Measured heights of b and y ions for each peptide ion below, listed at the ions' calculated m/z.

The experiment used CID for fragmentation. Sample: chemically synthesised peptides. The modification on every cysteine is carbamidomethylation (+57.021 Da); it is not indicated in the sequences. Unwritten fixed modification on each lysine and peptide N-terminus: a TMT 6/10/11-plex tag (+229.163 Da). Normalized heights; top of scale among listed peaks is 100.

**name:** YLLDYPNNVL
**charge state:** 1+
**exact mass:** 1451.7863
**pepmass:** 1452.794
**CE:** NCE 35
- 506.318, 8% "b2"
- 556.309, 2% "y5"
- 619.402, 11% "b3"
- 719.372, 4% "y6"
- 734.429, 100% "b4"
- 897.492, 65% "b5"
- 994.545, 2% "b6"
- 1060.567, 1% "y9"
- 1108.588, 6% "b7"
- 1222.631, 22% "b8"
- 1321.699, 58% "b9"
$$$$

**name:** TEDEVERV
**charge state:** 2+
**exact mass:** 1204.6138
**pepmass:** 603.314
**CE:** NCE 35
- 274.187, 10% "y2"
- 331.218, 7% "b1"
- 403.230, 17% "y3"
- 460.260, 10% "b2"
- 502.298, 23% "y4"
- 544.775, 73% "b7++"
- 575.287, 100% "b3"
- 631.341, 57% "y5"
- 704.330, 37% "b4"
- 746.368, 17% "y6"
- 803.398, 30% "b5"
- 875.411, 3% "y7"
- 932.441, 30% "b6"
$$$$

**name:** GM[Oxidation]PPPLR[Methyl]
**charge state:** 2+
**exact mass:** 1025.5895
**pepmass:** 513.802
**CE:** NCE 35
- 189.135, 33% "y1"
- 248.666, 1% "y4++"
- 287.192, 5% "b1"
- 297.192, 2% "y5++"
- 302.219, 100% "y2"
- 370.710, 10% "y6++"
- 399.271, 4% "y3"
- 434.227, 30% "b2"
- 496.324, 47% "y4"
- 531.280, 2% "b3"
- 593.377, 25% "y5"
- 628.333, 5% "b4"
- 725.385, 55% "b5"
- 740.412, 5% "y6"
- 838.469, 29% "b6"
$$$$